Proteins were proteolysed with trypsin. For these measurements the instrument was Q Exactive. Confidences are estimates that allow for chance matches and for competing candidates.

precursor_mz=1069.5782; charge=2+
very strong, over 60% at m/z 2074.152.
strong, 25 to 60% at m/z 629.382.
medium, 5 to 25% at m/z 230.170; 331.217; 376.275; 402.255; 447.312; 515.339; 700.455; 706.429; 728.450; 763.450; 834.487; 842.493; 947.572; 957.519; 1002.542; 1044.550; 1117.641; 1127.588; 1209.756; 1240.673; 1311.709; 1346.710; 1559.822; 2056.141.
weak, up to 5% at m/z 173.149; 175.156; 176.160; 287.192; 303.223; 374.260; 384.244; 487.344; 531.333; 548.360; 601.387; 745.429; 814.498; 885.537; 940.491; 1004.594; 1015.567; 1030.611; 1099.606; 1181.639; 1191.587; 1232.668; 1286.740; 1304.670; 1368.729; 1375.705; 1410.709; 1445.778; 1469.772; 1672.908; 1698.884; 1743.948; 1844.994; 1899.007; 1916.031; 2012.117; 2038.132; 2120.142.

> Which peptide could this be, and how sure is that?
[TMT6plex]-TALNVNDSM[Oxidation]LAGTGTAK[TMT6plex]
How sure: confident, 99%

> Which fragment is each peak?
tag ion (230.170), a1 (303.223), b1 (331.217), a2 (374.260), y1 (376.275), b2-H2O (384.244), b2 (402.255), y2 (447.312), a3 (487.344), b3 (515.339), y3-NH3 (531.333), y3 (548.360), a4 (601.387), b4 (629.382), a5 (700.455), y5 (706.429), b5 (728.450), y6 (763.450), a6 (814.498), y7 (834.487), b6 (842.493), b7-NH3 (940.491), y8 (947.572), b7 (957.519), y9-CH4SO (1030.611), b8 (1044.550), y10-CH4SO (1117.641), b9-CH4SO (1127.588), y10 (1181.639), b9 (1191.587), y11-CH4SO (1232.668), b10-CH4SO (1240.673), b10 (1304.670), b11-CH4SO (1311.709), y12-CH4SO (1346.710), b12-CH4SO (1368.729), b11 (1375.705), y12 (1410.709), y13-CH4SO (1445.778), b13-CH4SO (1469.772), y14-CH4SO (1559.822), y15-CH4SO (1672.908), b16-CH4SO (1698.884), y16-CH4SO (1743.948)